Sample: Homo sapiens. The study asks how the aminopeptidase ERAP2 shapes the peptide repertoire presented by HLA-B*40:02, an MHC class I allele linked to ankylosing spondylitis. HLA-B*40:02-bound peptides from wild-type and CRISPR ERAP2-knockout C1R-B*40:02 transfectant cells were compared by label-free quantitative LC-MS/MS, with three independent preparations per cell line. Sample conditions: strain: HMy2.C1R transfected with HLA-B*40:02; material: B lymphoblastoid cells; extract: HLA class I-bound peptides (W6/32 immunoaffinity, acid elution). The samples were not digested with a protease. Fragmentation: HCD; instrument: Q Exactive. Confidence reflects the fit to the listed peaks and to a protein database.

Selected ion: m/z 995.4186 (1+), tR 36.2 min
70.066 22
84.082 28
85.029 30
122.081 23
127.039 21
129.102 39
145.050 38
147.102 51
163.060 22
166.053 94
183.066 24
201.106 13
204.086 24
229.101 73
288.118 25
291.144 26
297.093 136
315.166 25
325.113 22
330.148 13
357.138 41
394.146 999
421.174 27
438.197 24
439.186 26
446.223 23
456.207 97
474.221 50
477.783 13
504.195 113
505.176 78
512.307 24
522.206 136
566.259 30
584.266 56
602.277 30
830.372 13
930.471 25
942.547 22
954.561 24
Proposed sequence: GETSVQPMM[Oxidation]
Est. probability: 99%
Mods: oxidation on M9
Calculated monoisotopic mass: 994.4100 Da
Precursor mass error: +1.4 ppm
Matched intensity: 78%
Bonds covered: 5 of 8
Source protein: Microprocessor complex subunit DGCR8 (DGCR8, Q8WYQ5)
Taxon: Homo sapiens
Residues the ladder does not order: G1-T3, S4-V5
Annotation:
- immonium P, 70.07
- y1, 166.05
- internal PM-CO, 201.11
- internal PM, 229.10
- b3, 288.12
- y2, 297.09
- internal SVQ, 315.17
- y3-CH4SO, 330.15
- b4-H2O, 357.14
- y3, 394.15
- a5, 446.22
- b5-H2O, 456.21
- b5, 474.22
- y4-H2O, 504.20
- y4-NH3, 505.18
- y4, 522.21
- b6-H2O, 584.27
- b6, 602.28
- b8, 830.37